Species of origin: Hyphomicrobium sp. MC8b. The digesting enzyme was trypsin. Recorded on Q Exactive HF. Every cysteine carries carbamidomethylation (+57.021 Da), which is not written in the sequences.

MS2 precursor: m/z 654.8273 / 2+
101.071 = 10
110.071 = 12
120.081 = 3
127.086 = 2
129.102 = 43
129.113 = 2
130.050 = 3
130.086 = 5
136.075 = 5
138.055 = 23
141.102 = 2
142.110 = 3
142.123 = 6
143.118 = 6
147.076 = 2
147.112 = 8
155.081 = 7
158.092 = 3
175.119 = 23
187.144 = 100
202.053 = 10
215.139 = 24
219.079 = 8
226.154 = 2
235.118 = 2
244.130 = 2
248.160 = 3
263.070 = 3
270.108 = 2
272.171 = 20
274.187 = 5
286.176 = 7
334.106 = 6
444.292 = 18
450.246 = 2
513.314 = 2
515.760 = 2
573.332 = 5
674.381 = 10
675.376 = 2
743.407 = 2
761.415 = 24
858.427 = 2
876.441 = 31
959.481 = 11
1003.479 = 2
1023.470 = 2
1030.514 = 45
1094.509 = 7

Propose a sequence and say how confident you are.
TIAM[+15.9949]DSTEGLVR
Conf.: 99%

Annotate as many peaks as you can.
129.113: imm R
158.092: y1-NH3
175.119: y1
187.144: a2
215.139: b2
219.079: internal-AM[+15.9949]
263.070: internal-M[+15.9949]D
274.187: y2
286.176: b3
334.106: internal-AM[+15.9949]D
444.292: y4
573.332: y5
674.381: y6
743.407: y7-H2O
761.415: y7
858.427: y8-H2O
876.441: y8
959.481: y9-CH4SO
1023.470: y9
1030.514: y10-CH4SO
1094.509: y10

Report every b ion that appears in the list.
b2 and b3.

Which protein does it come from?
ATP synthase subunit beta (atpD, A0A1I7NTC5, Hyphomicrobium facile), residues 55 to 66; number of other genes with the same peptide: 1.

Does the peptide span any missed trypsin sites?
The peptide contains none.

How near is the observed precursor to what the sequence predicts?
Using the theoretical m/z of 654.8268, one obtains an error of +0.7 ppm.